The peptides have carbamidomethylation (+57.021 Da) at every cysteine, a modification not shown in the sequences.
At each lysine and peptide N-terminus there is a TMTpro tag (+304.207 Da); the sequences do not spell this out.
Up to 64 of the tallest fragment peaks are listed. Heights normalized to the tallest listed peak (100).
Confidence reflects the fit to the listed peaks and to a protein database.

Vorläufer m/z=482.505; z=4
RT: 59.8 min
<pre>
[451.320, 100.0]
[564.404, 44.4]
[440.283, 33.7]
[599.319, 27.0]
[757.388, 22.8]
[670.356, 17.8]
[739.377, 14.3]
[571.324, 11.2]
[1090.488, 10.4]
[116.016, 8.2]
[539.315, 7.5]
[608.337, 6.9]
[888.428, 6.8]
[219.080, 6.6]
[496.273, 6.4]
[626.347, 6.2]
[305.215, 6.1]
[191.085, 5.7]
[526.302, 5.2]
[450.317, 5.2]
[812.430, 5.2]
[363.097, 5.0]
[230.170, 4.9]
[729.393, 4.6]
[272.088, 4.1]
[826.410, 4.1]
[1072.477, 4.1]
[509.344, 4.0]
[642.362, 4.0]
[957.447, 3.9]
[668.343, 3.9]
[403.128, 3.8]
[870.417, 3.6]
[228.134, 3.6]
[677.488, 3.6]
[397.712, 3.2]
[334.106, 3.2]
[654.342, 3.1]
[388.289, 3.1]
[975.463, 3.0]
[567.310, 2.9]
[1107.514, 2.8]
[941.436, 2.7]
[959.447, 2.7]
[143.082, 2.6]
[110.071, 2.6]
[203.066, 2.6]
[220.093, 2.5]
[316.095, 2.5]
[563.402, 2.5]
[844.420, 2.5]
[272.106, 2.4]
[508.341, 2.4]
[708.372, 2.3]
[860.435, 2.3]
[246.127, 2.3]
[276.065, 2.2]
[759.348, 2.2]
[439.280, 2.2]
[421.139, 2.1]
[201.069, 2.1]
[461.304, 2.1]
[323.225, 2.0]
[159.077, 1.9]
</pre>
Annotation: internal AS (159.077) | internal SM-CO (191.085) | internal SM-H2O (201.069) | internal SD (203.066) | internal SM (219.080) | internal DC (276.065) | whole tag (305.215) | internal MSD-H2O (316.095) | internal MSD (334.106) | internal SDC (363.097) | internal SMSD (421.139) | y1 (451.320) | y2 (564.404) | a2 (571.324) | b2 (599.319) | a3 (642.362) | b3 (670.356) | y3 (677.488) | a4 (729.393) | b4-H2O (739.377) | b4 (757.388) | a5 (860.435) | b5-H2O (870.417) | b5 (888.428) | b6-H2O (957.447) | b6 (975.463) | b7-H2O (1072.477) | b7 (1090.488)
Ranking:
- MYASMSDCLIK - almost certain, 99%
PTMs: only the fixed ones | Formula: C71[13C]14H141N15[15N]4O24S3 | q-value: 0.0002 | Protein: Mitochondrial glutamate carrier 1 (Slc25a22, A0A0G2K5L2)

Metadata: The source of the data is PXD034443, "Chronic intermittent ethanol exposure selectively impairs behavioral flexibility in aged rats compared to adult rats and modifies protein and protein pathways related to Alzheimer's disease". The sample material stems from Rattus norvegicus. Sample conditions: material: hippocampus; time: young adult (8 weeks old at start); tmt mix: ethanol gavage and water gavage rats; fraction: 12. The protease here was trypsin. Instrument for these spectra: Q Exactive HF.